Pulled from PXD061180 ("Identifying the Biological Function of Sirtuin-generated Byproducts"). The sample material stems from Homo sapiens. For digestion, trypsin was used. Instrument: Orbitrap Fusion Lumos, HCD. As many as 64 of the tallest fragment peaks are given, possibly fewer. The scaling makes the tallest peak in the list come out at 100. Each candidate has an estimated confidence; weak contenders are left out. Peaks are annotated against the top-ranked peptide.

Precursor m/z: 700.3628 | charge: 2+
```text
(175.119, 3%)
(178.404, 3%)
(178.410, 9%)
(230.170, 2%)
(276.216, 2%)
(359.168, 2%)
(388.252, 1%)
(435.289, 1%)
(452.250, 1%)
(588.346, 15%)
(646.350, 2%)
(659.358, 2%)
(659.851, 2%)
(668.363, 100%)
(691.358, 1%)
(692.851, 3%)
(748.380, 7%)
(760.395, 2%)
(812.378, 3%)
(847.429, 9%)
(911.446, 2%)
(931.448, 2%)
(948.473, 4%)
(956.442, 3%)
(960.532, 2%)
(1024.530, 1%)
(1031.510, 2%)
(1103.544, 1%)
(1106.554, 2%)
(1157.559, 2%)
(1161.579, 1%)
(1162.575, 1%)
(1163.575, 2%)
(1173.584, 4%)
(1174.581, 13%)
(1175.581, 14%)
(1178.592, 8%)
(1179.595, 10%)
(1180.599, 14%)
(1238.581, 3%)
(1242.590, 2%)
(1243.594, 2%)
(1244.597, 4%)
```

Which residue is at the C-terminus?
Arginine, R.

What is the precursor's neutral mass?
Result 1398.711 Da; calc: (m/z − 1.00728) × 2.

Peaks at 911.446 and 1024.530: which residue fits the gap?
The residue mass of leucine or isoleucine (L/I) is 113.084, which matches the gap of 113.084.

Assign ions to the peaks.
175.119  y1 +R
588.346  y5
760.395  y7 +GD
847.429  y8 +S
948.473  y9 +T
452.250  b1 +[+304.2071]-M[+15.9949]
812.378  b5
911.446  b6 +V
1024.530  b7 +L
359.168  y3-NH3
931.448  y9-NH3
748.380  b5-CH4SO
960.532  b7-CH4SO
668.363  parent-CH4SO++
691.358  parent-H2O++

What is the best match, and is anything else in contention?
[+304.2071]-M[+15.9949]TSGDVLSNR 99%

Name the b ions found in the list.
b1, b5, b6 and b7.